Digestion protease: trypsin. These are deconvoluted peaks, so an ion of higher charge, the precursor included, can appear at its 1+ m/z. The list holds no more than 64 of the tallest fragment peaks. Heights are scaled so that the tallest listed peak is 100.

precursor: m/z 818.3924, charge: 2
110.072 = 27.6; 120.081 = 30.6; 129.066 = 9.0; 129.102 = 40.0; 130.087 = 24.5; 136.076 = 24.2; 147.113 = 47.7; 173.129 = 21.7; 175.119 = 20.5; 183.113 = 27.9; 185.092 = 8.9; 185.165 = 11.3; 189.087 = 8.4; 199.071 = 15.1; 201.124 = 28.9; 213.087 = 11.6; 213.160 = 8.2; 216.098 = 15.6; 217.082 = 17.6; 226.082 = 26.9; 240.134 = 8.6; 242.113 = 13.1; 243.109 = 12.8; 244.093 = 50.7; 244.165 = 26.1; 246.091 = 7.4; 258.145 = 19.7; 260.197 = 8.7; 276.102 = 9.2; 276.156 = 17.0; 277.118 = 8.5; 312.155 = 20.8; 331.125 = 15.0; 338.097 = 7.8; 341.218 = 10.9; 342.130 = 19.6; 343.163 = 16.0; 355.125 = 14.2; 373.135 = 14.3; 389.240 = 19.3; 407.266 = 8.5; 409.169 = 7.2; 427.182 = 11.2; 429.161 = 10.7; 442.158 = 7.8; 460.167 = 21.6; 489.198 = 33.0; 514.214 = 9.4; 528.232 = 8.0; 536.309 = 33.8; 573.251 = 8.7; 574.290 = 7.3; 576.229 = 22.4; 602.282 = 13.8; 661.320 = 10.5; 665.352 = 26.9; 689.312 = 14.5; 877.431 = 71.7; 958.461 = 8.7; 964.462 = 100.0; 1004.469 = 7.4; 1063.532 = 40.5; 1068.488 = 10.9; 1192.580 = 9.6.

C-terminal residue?
Lysine (K).

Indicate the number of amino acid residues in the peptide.
A total of 14 residues.

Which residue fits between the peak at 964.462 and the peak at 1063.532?
A gap of 99.070 fits valine (V), residue mass 99.068.

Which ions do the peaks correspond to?
  147.11 y1
  276.16 y2
  389.24 y3
  536.31 y4
  665.35 y5
  877.43 y7
  964.46 y8
  1063.53 y9
  1192.58 y10
  201.12 b2
  573.25 b5
  129.10 y1-H2O
  130.09 y1-NH3
  258.15 y2-H2O
  183.11 b2-H2O
  312.16 b3-H2O
  427.18 b4-NH3
  173.13 a2
  185.09 internal-SP
  189.09 internal-SE-CO
  199.07 internal-SE-H2O
  213.09 internal-PD
  216.10 internal-EN-CO
  217.08 internal-SE
  226.08 internal-EN-H2O
  244.09 internal-EN
  277.12 internal-EF
  331.13 internal-SEN
  342.13 internal-PDE
  343.16 internal-NEV
  355.13 internal-ENE-H2O
  373.14 internal-ENE
  429.16 internal-SPDE
  460.17 internal-SENE
  489.20 internal-PDEF
  602.28 internal-PDEFI
  120.08 Imm-F

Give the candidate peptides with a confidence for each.
  ISENEVSPDEFIEK [99%]

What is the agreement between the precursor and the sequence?
m/z calculated: 818.3910. Resulting error: +1.6 ppm.

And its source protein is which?
SFRICE_000578 (SFRICE_000578, A0A2H1VMS9, Spodoptera frugiperda), residues 54 to 67 (other genes whose proteins hold it: 1).

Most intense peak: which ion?
Ion: y8. m/z: 964.462. Corresponds to the last 8 residues (SPDEFIEK), charge 1+.